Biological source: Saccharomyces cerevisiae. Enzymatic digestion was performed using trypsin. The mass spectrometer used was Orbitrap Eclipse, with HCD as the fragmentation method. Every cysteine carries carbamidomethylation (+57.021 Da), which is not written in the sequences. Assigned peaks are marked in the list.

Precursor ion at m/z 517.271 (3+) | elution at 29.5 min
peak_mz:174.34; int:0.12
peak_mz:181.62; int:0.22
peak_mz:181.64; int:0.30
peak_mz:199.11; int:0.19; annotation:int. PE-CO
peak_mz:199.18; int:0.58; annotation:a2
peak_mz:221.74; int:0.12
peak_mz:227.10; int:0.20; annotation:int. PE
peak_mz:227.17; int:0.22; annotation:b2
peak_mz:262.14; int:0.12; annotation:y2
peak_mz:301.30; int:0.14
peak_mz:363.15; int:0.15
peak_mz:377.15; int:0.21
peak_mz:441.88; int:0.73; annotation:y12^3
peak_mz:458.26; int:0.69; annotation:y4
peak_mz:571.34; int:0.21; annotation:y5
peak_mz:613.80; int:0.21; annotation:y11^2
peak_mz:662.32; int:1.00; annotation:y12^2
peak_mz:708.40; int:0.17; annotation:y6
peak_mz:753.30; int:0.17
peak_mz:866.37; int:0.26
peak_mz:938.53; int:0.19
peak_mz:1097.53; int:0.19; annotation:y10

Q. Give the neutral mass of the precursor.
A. 1548.791 Da [(m/z − 1.00728) × 3].

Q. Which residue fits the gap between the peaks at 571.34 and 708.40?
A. Between the peaks lies a gap of 137.06, matching histidine (H), for which the residue mass is 137.06.

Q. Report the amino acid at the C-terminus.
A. Lysine (K)

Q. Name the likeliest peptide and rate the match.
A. ILPECASAHLPVDK
Estimated confidence: very strong